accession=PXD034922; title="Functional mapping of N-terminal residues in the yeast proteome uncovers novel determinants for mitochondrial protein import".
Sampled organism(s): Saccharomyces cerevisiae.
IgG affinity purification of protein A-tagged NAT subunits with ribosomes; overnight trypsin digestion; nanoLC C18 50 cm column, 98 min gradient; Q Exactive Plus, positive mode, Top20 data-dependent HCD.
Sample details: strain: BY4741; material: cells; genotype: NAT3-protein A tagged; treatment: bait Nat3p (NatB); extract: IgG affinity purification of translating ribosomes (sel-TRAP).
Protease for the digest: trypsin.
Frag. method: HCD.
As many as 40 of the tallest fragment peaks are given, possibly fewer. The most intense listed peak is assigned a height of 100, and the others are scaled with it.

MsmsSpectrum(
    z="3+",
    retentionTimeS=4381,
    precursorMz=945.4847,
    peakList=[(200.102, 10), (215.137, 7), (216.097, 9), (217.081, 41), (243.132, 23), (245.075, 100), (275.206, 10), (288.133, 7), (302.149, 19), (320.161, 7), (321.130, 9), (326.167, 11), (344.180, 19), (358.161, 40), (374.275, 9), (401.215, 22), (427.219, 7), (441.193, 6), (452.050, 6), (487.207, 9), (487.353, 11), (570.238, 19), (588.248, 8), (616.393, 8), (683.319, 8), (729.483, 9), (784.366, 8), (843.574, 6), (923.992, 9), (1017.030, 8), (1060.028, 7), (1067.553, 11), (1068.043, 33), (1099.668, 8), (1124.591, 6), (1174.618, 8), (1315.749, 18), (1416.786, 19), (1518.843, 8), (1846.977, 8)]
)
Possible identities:
  DEIETLTWNTNTTTDEQLLELVKK: high, 99%
Monoisotopic mass: 2833.4233 Da
Bonds covered: 15 of 23
Organism: Saccharomyces cerevisiae
Residues whose order the peaks leave open: D1-E2, N9-T12, T14-D15, E16-L18
Fragment annotation: b2 = 245.08, a2 = 217.08, b3 = 358.16, EI internal = 243.13, LTW internal = 401.22, IET internal = 344.18, b5-H2O = 570.24, y12 = 1416.79, y11 = 1315.75, y18++ = 1067.55, IET-H2O internal = 326.17, y4 = 487.35, y2 = 275.21, b4 = 487.21, NT internal = 216.10, y16++ = 923.99, y6 = 729.48, y3 = 374.28, y9 = 1099.67, y5 = 616.39, b5 = 588.25, y20++ = 1174.62, y17++ = 1017.03, y16 = 1846.98, b7-H2O = 784.37, b6-H2O = 683.32, TL internal = 215.14, TW internal = 288.13